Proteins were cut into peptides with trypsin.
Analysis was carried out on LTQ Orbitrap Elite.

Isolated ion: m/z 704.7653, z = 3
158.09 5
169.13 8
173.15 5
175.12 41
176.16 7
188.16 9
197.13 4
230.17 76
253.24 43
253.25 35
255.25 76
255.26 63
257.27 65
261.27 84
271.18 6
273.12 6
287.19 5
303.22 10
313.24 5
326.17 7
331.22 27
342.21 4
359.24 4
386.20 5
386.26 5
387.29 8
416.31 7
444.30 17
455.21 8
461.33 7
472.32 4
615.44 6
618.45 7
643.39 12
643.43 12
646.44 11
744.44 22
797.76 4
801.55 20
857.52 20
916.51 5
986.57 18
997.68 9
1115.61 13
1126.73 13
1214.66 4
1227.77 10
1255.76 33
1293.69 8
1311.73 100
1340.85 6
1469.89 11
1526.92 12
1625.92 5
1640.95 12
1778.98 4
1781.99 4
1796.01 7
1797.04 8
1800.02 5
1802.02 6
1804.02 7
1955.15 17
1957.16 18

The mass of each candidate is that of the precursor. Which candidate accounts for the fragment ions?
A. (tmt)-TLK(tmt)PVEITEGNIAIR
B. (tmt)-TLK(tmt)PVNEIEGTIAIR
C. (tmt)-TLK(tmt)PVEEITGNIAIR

Answer: C
Ion matches (b and y): 17 for A, 12 for B and 19 for C.

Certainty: 0.99
Labelled peaks: y12 = 1311.73 | cleaved tag = 230.17 | y1 = 175.12 | b7 = 1255.76 | b1 = 331.22 | y7 = 744.44 | y8 = 857.52 | b3 = 801.55 | y9 = 986.57 | b2 = 444.30 | b6 = 1126.73 | y10 = 1115.61 | b10 = 1526.92 | b11 = 1640.95 | y6 = 643.39 | b9 = 1469.89 | a7 = 1227.77 | a1 = 303.22 | b5 = 997.68 | int. PVEE = 455.21 | a2 = 416.31 | int. PVE = 326.17 | int. TGN = 273.12 | y2-NH3 = 271.18 | y1-NH3 = 158.09 | int. ITGN = 386.20 | y4 = 472.32 | y3-NH3 = 342.21 | y11 = 1214.66 | y3 = 359.24